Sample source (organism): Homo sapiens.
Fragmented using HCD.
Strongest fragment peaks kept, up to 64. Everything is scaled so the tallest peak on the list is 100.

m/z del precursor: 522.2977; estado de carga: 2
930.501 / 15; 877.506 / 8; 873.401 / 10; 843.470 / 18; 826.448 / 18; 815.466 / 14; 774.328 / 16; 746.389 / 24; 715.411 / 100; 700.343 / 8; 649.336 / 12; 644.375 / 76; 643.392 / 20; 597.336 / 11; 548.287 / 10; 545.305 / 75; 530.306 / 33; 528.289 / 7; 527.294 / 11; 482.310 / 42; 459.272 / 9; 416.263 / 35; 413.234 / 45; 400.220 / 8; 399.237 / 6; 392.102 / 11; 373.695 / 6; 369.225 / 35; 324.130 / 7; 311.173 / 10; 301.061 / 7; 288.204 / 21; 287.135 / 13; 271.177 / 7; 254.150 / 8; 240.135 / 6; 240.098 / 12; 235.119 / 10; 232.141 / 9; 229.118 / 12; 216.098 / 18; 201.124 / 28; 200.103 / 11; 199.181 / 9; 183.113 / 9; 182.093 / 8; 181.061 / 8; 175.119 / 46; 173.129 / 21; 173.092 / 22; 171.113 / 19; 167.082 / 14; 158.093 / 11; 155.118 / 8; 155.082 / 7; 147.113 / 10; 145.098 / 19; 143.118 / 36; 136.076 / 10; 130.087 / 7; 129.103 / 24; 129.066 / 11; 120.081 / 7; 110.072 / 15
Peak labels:
175.119  y1
288.204  y2
416.263  y3
545.305  y4
644.375  y5
715.411  y6
843.470  y7
930.501  y8
201.124  b2
400.220  b4
158.093  y1-NH3
271.177  y2-NH3
399.237  y3-NH3
527.294  y4-H2O
826.448  y7-NH3
413.234  y7-H2O^2
183.113  b2-H2O
311.173  b3-H2O
173.129  a2
143.118  internal-AV-CO
171.113  internal-AV
200.103  internal-QA
216.098  internal-SQ
229.118  internal-VE
287.135  internal-SQA
Peptide candidates:
1. LSQAVEQLR, probability 99%
Chemical formula: C44H78N14O15; Calculated monoisotopic mass: 1042.5771 Da; Precursor mass error: +3.6 ppm; Bonds covered: 8 of 8; Species: Homo sapiens; Neutral mass: 1042.581 Da; Stretches of unproven order: none